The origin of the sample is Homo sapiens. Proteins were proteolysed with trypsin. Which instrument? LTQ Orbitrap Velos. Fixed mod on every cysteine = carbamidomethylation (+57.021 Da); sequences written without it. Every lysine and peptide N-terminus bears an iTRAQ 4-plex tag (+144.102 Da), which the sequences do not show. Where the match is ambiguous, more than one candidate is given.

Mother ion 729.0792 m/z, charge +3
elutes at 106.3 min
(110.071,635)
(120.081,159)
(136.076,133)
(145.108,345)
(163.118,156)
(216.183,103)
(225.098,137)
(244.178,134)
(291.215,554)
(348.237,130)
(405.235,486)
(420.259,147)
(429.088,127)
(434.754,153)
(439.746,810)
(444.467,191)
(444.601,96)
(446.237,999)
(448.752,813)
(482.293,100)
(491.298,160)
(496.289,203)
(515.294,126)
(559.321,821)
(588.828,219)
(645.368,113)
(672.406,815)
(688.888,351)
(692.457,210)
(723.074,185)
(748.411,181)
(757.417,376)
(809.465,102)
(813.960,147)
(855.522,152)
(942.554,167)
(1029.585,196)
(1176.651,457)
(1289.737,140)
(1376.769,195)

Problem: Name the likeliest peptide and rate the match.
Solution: VSDILHSIFSSYKEK
Match confidence: confident, 99%

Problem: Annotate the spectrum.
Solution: 110.071 -> imm. H, 120.081 -> imm. F, 136.076 -> imm. Y, 145.108 -> whole tag, 216.183 -> a1, 225.098 -> internal HS, 244.178 -> b1, 291.215 -> y1, 405.235 -> b6++, 420.259 -> y2, 439.746 -> b7-H2O++, 446.237 -> b3, 448.752 -> b7++, 496.289 -> b8-H2O++, 515.294 -> y6++, 559.321 -> b4, 588.828 -> y7++, 645.368 -> y8++, 672.406 -> b5, 688.888 -> y9++, 692.457 -> y3, 723.074 -> prec-H2O+++, 748.411 -> y10-H2O++, 757.417 -> y10++, 809.465 -> b6, 813.960 -> y11++, 855.522 -> y4, 942.554 -> y5, 1029.585 -> y6, 1176.651 -> y7, 1289.737 -> y8, 1376.769 -> y9